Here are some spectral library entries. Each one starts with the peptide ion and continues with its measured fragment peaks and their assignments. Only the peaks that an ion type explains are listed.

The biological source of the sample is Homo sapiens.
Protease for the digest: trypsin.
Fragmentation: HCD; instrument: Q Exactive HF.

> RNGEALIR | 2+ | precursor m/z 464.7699
[158.092,193] y(1)-NH3
[175.119,999] y(1)
[254.125,264] b(2)-NH3
[271.151,70] b(2)
[271.179,105] y(2)-NH3
[288.204,76] y(2)
[440.188,77] b(4)-NH3
[456.256,446] p-NH3^2+
[457.215,255] b(4)
[472.324,275] y(4)
[601.369,89] y(5)
[613.341,219] a(6)
[624.308,100] b(6)-NH3
[641.337,739] b(6)
[658.388,606] y(6)
[726.427,347] a(7)
[754.423,166] b(7)
Confidence: fairly confident
Also possible: NRGEALIR (doubtful); RNGELAIR (doubtful)

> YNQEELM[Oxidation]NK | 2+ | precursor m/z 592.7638
[147.113,867] y(1)
[261.088,556] b(2)-NH3
[261.155,999] y(2)
[278.113,746] b(2)
[344.193,444] y(3)-CH4SO
[408.190,557] y(3)
[504.242,591] y(4)-NH3
[521.271,764] y(4)
[650.313,537] y(5)
[779.360,460] y(6)
[890.398,459] y(7)-NH3
Confidence: confident